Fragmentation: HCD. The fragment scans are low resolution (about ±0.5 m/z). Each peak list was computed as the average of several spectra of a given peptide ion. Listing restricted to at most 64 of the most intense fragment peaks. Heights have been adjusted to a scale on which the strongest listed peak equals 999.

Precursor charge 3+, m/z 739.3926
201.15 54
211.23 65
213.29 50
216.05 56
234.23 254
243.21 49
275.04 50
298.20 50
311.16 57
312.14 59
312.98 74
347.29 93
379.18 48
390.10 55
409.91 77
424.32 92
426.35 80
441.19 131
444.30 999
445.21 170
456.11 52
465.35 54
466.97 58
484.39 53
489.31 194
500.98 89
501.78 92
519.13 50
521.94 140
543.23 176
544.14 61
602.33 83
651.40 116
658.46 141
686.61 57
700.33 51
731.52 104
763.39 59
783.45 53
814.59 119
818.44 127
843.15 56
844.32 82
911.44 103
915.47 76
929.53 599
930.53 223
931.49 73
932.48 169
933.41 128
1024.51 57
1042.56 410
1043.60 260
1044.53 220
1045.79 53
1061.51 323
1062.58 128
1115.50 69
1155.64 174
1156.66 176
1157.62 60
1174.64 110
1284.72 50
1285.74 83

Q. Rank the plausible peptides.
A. {"KALQPIYDLLENC(cam)DVPISK": 0.99}

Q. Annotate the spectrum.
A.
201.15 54 n/a
211.23 65 n/a
213.29 50 n/a
216.05 56 n/a
234.23 254 y2
243.21 49 n/a
275.04 50 n/a
298.20 50 n/a
311.16 57 n/a
312.14 59 n/a
312.98 74 n/a
347.29 93 y3
379.18 48 n/a
390.10 55 n/a
409.91 77 y7^2+
424.32 92 b4-NH3
426.35 80 y4-H2O
441.19 131 b4
444.30 999 y4
445.21 170 y4 isotope
456.11 52 n/a
465.35 54 b8^2+
466.97 58 n/a
484.39 53 n/a
489.31 194 n/a
500.98 89 n/a
501.78 92 n/a
519.13 50 n/a
521.94 140 b9^2+
543.23 176 y5
544.14 61 y5 isotope
602.33 83 n/a
651.40 116 b6
658.46 141 y6
686.61 57 n/a
700.33 51 n/a
731.52 104 n/a
763.39 59 n/a
783.45 53 y13^2+
814.59 119 b7
818.44 127 y7
843.15 56 n/a
844.32 82 n/a
911.44 103 b8-H2O
915.47 76 y8-NH3
929.53 599 b8
930.53 223 b8 isotope
931.49 73 n/a
932.48 169 y8
933.41 128 y8 isotope
1024.51 57 b9-H2O
1042.56 410 b9
1043.60 260 b9 isotope
1044.53 220 n/a
1045.79 53 n/a
1061.51 323 y9
1062.58 128 y9 isotope
1115.50 69 n/a
1155.64 174 b10
1156.66 176 n/a
1157.62 60 n/a
1174.64 110 y10
1284.72 50 b11
1285.74 83 n/a

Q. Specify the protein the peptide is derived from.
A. Isoaspartyl dipeptidase (iadA, P39377), residues 207 to 225.

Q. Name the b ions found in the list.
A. b4, b6, b7, b8, b9, b10 and b11.

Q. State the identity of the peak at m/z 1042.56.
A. That peak, m/z 1042.56, is b9: the first 9 residues (KALQPIYDL), charge 1+.